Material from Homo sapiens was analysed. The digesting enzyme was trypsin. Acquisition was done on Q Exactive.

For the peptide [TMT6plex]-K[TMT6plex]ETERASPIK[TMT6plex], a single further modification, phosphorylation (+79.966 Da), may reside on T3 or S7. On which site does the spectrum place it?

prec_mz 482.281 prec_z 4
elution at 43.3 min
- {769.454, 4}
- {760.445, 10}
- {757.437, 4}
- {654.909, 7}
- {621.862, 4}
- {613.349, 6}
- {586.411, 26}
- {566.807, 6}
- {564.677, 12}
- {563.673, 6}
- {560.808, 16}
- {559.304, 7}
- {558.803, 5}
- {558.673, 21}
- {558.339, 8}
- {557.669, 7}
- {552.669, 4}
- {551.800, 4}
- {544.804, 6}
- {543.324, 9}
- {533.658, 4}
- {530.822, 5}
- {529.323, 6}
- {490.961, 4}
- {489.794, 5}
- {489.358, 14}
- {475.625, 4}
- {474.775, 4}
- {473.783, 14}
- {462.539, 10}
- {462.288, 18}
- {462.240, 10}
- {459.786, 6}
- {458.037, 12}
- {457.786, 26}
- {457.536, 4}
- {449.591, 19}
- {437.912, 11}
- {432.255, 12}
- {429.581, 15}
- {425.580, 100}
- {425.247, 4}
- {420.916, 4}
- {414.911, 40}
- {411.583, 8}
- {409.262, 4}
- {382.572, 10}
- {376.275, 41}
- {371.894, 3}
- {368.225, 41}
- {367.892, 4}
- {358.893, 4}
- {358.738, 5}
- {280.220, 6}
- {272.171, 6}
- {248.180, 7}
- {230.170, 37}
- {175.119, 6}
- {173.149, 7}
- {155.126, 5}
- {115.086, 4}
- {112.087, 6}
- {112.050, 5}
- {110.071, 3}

b5^3+ at 368.225, b3^2+ at 409.262 and b4^2+ at 473.783 can be matched with the modification on S7, but not with it on T3. The modification is located at S7, i.e. [TMT6plex]-K[TMT6plex]ETERAS[Phospho]PIK[TMT6plex].

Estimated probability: 0.99
Ions assigned:
- 376.275: y1 +K[TMT6plex]
- 489.358: y2 +I
- 586.411: y3 +P
- 358.738: b2^2+ +[TMT6plex]-K[TMT6plex]E
- 409.262: b3^2+ +T
- 473.783: b4^2+ +E
- 368.225: b5^3+ +R
- 543.324: b5-NH3^2+
- 621.862: b7-H3PO4^2+
- 457.786: precursor-H3PO4^4+
- 112.087: imm. R-NH3
- 230.170: intact tag
- 458.037: precursor-H3PO4^4+ M+1